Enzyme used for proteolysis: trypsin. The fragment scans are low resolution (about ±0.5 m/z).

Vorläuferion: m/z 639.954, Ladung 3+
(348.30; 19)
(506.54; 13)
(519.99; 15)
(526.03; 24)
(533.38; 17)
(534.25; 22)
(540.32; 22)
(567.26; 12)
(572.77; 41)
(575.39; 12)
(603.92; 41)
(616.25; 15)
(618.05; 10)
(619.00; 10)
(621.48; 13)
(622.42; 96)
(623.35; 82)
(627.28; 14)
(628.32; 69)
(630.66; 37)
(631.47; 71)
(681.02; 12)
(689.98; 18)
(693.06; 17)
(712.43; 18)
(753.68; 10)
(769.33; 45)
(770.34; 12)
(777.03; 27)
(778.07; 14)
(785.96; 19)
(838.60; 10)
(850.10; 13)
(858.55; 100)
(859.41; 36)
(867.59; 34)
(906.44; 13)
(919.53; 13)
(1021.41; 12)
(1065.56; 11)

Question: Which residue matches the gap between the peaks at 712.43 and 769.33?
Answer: The gap comes to 56.90. The residue that fits is glycine (G), residue mass 57.02.

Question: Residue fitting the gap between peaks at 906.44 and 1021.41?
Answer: The peaks are 114.97 apart, matching aspartate (D) with residue mass 115.03.

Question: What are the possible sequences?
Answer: AIYWNEEDQGATYETK
Match confidence: almost certain

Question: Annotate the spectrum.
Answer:
| m/z | ion |
|---|---|
| 540.32 | y(4) |
| 712.43 | y(6) |
| 769.33 | y(7) |
| 693.06 | y(12) 2+ |
| 785.96 | y(13) 2+ |
| 867.59 | y(14) 2+ |
| 348.30 | b(3) |
| 534.25 | b(4) |
| 906.44 | b(7) |
| 1021.41 | b(8) |
| 575.39 | b(9) 2+ |
| 603.92 | b(10) 2+ |
| 689.98 | b(12) 2+ |
| 681.02 | b(12)-H2O 2+ |
| 770.34 | y(7) isotope |

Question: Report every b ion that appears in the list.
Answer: b3, b4, b7, b8, b9, b10 and b12.